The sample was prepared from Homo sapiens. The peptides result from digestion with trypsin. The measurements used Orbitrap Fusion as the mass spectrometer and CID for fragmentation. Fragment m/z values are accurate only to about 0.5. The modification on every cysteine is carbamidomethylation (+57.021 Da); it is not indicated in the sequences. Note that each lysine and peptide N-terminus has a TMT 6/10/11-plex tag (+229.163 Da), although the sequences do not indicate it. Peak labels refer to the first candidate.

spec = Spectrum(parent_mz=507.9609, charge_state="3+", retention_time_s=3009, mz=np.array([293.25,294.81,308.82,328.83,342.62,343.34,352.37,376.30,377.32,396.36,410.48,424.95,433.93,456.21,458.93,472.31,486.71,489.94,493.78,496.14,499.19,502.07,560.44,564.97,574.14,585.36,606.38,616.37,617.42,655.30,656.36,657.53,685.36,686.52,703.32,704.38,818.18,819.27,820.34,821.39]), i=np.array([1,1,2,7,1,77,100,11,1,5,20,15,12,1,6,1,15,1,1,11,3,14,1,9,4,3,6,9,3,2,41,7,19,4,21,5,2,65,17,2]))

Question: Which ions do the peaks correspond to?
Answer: y1 +K = 376.30; y3 +TE = 606.38; y4 +P = 703.32; y4++ = 352.37; y5++ +Y = 433.93; b4 = 585.36; b5 +A = 656.36; b5++ = 328.83; b6 +Y = 819.27; b6++ = 410.48; b7++ +P = 458.93; y4-H2O = 685.36; y5-H2O++ = 424.95; b9-H2O++ = 564.97; precursor-H2O+++ = 502.07; y1 13C = 377.32; b5 13C = 657.53; y4-H2O 13C = 686.52; y4 13C = 704.38; b6 13C = 820.34

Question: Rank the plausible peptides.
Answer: VQAGAYPTEK (near certain)

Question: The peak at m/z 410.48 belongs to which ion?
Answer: Ion b6++ is the peak at m/z 410.48: the first 6 residues (VQAGAY), charge 2+.

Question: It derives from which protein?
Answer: Neuroguidin (NGDN, Q8NEJ9), residues 39 to 48.

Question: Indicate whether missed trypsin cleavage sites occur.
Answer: Count: 0.